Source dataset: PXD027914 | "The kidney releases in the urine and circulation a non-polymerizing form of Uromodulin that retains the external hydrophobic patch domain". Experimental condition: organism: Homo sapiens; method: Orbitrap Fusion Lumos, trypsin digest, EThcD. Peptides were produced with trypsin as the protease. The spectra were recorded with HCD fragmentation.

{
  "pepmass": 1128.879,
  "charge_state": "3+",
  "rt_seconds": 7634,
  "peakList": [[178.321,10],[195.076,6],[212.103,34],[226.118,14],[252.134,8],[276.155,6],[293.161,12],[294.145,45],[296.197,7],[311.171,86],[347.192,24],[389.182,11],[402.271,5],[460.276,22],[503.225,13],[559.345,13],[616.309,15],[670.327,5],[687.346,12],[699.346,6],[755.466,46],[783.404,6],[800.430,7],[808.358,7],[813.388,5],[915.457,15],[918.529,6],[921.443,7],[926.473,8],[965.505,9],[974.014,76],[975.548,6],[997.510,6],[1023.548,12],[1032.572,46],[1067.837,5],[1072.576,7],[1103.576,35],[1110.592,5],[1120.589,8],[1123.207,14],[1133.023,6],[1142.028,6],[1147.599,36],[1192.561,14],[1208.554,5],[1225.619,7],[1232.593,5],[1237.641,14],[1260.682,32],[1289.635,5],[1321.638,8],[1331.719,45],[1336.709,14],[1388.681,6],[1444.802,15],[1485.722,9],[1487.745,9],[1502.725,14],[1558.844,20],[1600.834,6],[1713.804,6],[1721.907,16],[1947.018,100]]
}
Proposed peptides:
1. AIENGADHIDTAISSFAWGTSHPGTESMVAALK (90%)
Molecular formula: C147H226N40O50S
Matched intensity: 9%
Bond coverage: 7 of 32
Measured neutral mass: 3383.615 Da
Ions assigned: y4 at 402.27; b8 at 808.36; b9 at 921.44; y11 at 1103.58; prec-NH3 3+ at 1123.21; b22-NH3 2+ at 1133.02; b12 at 1208.55; y24 2+ at 1232.59; b13 at 1321.64; b17 at 1713.80
Likely also present: NPVPQYNLALDGGYPVVIAEK [z=2] - b2 at 212.10; y2 at 276.16; b3 at 311.17; y3 at 347.19; y4 at 460.28; y5 at 559.35; b6 at 699.35; y7 at 755.47; b7 at 813.39; y8 at 918.53; b8 at 926.47; y9 at 975.55; b9 at 997.51; y10 at 1032.57; b10 at 1110.59; y11 at 1147.60; b11 at 1225.62; y12 at 1260.68; y13 at 1331.72; y14 at 1444.80; b14 at 1502.73; y15 at 1558.84; y16 at 1721.91; y18 at 1947.02